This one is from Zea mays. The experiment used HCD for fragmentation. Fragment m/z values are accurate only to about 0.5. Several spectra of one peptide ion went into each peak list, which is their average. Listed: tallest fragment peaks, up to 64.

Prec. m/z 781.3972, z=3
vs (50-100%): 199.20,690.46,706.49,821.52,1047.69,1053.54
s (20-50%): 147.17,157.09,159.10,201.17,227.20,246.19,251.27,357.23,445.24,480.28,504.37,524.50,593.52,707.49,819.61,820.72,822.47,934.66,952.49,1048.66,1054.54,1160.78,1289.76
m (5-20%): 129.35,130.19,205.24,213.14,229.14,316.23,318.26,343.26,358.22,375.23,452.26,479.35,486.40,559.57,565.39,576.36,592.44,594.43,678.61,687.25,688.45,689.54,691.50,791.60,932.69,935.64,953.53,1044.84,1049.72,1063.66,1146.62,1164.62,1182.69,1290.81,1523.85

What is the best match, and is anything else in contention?
LLNDLHILDLETMMWEEVK
Chance of being right: 98%

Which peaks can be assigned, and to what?
821.52 is y6, 690.46 is y5, 1047.69 is b9, 199.20 is a2, 1053.54 is y8, 706.49 is b6, 819.61 is b7, 822.47 is y6 13C, 952.49 is y7, 1048.66 is b9 13C, 246.19 is y2, 504.37 is y4, 159.10 is W immonium, 707.49 is b6 13C, 524.50 is b9 2+, 1054.54 is y8 13C, 227.20 is b2, 1160.78 is b10, 147.17 is y1, 820.72 is b7 13C, 1289.76 is b11, 932.69 is b8, 375.23 is y3, 1164.62 is y9-H2O, 953.53 is y7 13C, 691.50 is y5 13C, 688.45 is b6-H2O, 1523.85 is y12, 791.60 is a7, 1182.69 is y9, 486.40 is y4-H2O, 1290.81 is b11 13C

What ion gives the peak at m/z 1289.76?
Ion b11 is the peak at m/z 1289.76: the first 11 residues (LLNDLHILDLE), charge 1+.

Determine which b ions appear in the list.
b2, b6, b7, b8, b9, b10 and b11.